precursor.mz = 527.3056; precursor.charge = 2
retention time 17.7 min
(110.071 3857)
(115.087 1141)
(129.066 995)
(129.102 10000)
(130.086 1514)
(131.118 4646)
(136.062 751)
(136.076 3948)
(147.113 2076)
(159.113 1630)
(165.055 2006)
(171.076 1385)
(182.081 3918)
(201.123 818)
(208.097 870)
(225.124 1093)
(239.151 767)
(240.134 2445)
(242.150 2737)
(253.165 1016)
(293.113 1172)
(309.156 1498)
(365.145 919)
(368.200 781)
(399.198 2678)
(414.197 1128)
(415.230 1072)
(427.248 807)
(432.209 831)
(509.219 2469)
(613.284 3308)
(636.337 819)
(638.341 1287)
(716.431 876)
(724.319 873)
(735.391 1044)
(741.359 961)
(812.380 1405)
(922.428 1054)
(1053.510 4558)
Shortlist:
#1 VTHQSVGVVK - 90%
Chemical formula: C46H80N14O14
Calculated monoisotopic mass: 1052.5978 Da
Error: -1.1 ppm
Share of listed intensity explained: 26%
Cleavages seen: 3 of 9
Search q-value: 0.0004
Neutral mass: 1052.597 Da
Interpreted peaks: 110.07 (H immonium); 129.10 (y1-H2O); 130.09 (y1-NH3); 147.11 (y1); 201.12 (b2); 427.25 (y8(2+)); 716.43 (y7)

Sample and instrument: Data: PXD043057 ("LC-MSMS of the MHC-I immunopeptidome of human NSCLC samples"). The specimen is from Homo sapiens. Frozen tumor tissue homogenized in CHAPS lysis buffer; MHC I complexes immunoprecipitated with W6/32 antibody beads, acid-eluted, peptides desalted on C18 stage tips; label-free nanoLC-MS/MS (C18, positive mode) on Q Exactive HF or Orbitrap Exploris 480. The sample: material: lung tumor tissue; clinical group: non-small cell lung carcinoma; extract: MHC class I immunoprecipitation (W6/32), eluted peptides. Prep note: protease digestion skipped.